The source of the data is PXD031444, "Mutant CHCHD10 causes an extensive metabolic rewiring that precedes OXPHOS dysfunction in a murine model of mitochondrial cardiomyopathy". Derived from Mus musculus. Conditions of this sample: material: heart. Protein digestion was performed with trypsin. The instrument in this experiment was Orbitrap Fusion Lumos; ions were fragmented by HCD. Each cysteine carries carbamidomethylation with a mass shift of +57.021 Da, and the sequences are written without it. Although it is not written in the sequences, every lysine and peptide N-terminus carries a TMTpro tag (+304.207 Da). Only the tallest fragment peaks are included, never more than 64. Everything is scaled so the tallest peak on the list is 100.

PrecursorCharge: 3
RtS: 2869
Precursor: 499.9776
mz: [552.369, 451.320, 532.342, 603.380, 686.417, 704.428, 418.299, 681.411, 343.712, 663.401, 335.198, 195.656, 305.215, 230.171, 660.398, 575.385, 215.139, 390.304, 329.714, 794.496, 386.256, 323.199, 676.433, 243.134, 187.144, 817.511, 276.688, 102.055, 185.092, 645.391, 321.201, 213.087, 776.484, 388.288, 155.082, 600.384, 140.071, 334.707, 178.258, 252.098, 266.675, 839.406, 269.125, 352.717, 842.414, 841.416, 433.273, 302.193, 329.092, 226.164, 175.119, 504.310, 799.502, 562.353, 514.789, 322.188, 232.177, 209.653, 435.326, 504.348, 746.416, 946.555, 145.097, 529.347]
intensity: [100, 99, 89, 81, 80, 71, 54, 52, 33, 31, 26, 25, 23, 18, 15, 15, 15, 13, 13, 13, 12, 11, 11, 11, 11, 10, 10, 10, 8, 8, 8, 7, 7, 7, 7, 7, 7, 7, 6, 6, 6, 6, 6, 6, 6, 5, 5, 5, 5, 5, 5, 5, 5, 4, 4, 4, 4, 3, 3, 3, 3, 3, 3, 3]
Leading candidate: INATLETK (0.99)
Modified residues: only the fixed ones; Formula: C54[13C]14H118N12[15N]4O20; Calculated mass: 1496.9059 Da; Matched intensity: 72%; Cleavages seen: 7 of 7; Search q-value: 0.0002; Measured neutral mass: 1496.911 Da
Fragment annotation:
102.055: imm E
187.144: int(TL-CO)
215.139: int(TL)
226.164: y_1++
243.134: int(LE)
276.688: y_2++
305.215: tag ion
390.304: a_1+
418.299: b_1+
451.320: y_1+
504.348: a_2+
532.342: b_2+
552.369: y_2+
575.385: a_3+
603.380: b_3+
663.401: y_3-H2O+
676.433: a_4+
681.411: y_3+
686.417: b_4-H2O+
704.428: b_4+
776.484: y_4-H2O+
794.496: y_4+
799.502: b_5-H2O+
817.511: b_5+
946.555: b_6+